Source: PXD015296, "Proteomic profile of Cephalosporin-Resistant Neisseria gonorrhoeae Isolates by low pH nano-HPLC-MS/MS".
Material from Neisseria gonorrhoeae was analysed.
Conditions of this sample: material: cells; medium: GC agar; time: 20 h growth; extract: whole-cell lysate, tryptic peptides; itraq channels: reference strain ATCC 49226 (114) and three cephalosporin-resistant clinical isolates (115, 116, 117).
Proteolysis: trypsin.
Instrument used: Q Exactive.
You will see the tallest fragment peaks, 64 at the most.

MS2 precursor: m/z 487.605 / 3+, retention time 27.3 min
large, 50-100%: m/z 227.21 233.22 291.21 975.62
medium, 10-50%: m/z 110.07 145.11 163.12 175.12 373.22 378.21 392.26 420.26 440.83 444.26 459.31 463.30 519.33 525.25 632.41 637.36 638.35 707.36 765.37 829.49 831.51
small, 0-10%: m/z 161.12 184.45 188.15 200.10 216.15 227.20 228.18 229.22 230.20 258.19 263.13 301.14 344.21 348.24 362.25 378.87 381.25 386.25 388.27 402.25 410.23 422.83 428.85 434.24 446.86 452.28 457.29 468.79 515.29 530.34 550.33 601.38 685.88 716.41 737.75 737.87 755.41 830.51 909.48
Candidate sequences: {"[iTRAQ4plex]-HGADISVSSATK[iTRAQ4plex]": "secure, 99%"}
PTMs: an iTRAQ 4-plex tag on the N-terminus and an iTRAQ 4-plex tag on K12 | Molecular formula: C56[13C]6H105N17[15N]2O21 | Matched intensity: 25% | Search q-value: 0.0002 | Measured neutral mass: 1459.793 Da | Order not fixed by the main ion series: H1-A3, I5-V7
Matched peaks: 291.21: y1 +K[iTRAQ4plex]; 392.26: y2 +T; 463.30: y3 +A; 550.33: y4 +S; 637.36: y5 +S; 410.23: b3 +[iTRAQ4plex]-HGA; 525.25: b4 +D; 263.13: b4++; 707.36: b6-H2O; 110.07: imm. H; 145.11: cleaved tag